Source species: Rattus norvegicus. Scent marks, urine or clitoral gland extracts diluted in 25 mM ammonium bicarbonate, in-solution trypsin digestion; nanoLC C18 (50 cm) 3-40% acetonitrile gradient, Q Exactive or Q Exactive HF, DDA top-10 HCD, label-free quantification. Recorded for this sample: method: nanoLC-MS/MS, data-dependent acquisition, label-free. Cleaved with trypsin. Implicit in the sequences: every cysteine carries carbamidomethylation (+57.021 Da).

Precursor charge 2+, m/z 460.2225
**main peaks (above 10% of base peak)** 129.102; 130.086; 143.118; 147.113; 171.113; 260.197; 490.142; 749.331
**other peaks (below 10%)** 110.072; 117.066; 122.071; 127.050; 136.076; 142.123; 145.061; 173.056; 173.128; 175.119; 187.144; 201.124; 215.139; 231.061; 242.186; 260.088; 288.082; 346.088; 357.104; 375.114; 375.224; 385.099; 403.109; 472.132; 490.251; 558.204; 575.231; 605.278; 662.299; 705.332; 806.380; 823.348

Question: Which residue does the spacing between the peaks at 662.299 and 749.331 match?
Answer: The gap is 87.032, which matches serine (S), residue mass 87.032.

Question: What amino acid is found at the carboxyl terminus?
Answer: It is lysine (K).

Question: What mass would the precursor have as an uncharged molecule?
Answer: The value is 918.430 Da, the product of (m/z − 1.00728) and 2.

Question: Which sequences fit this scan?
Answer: GLSGDDDLK (confident)

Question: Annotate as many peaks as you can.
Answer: 147.113 is y1; 260.197 is y2; 375.224 is y3; 490.251 is y4; 605.278 is y5; 662.299 is y6; 749.331 is y7; 171.113 is b2; 129.102 is y1-18; 130.086 is y1-17; 242.186 is y2-18; 143.118 is a2; 117.066 is internal-SG-28; 127.050 is internal-SG-18; 145.061 is internal-SG; 173.056 is internal-GD; 173.128 is internal-LS-28; 201.124 is internal-LS; 231.061 is internal-DD; 260.088 is internal-SGD; 288.082 is internal-GDD; 346.088 is internal-DDD; 375.114 is internal-SGDD; 403.109 is internal-GDDD

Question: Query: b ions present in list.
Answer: b2.